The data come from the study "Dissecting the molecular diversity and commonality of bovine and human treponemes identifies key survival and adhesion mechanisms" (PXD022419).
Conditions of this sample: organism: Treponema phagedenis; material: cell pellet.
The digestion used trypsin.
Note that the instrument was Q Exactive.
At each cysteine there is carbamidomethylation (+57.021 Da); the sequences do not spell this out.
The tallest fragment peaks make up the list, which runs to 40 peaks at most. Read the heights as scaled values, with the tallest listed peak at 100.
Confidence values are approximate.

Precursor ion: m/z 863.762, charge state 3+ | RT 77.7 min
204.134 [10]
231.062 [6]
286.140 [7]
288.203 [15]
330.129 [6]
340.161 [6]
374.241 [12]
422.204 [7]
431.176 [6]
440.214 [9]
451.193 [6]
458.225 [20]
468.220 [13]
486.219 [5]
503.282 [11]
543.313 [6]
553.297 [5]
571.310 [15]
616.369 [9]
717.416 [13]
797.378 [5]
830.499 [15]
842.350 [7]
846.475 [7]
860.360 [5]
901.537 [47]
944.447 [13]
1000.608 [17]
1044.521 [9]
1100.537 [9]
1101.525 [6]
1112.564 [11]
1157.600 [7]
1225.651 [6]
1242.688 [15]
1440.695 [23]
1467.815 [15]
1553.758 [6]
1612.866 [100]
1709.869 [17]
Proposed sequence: DDVTGTDGVFDPGANQVALTIEGIGK, probability 99%
Modified residues: none
Chemical formula: C111H177N29O42
Backbone bonds with an ion: 13 of 25
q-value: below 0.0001
Peak labels:
204.134 [10] [y2]
231.062 [6] [b2]
286.140 [7] [unassigned]
288.203 [15] [unassigned]
330.129 [6] [b3]
340.161 [6] [PGAN internal]
374.241 [12] [y4]
422.204 [7] [unassigned]
431.176 [6] [b4]
440.214 [9] [unassigned]
451.193 [6] [unassigned]
458.225 [20] [unassigned]
468.220 [13] [PGANQ internal]
486.219 [5] [unassigned]
503.282 [11] [y5]
543.313 [6] [unassigned]
553.297 [5] [unassigned]
571.310 [15] [unassigned]
616.369 [9] [y6]
717.416 [13] [y7]
797.378 [5] [unassigned]
830.499 [15] [y8]
842.350 [7] [b9-H2O]
846.475 [7] [unassigned]
860.360 [5] [b9]
901.537 [47] [y9]
944.447 [13] [unassigned]
1000.608 [17] [y10]
1044.521 [9] [unassigned]
1100.537 [9] [unassigned]
1101.525 [6] [unassigned]
1112.564 [11] [unassigned]
1157.600 [7] [unassigned]
1225.651 [6] [unassigned]
1242.688 [15] [unassigned]
1440.695 [23] [unassigned]
1467.815 [15] [y15]
1553.758 [6] [unassigned]
1612.866 [100] [unassigned]
1709.869 [17] [unassigned]
Likely interfering peptide: DGLAELAEEIRNELR [z=2] - 286.140 is b3 | 288.203 is y2 | 486.219 is b5 | 1242.688 is y10 | 1440.695 is b13 | 1612.866 is y14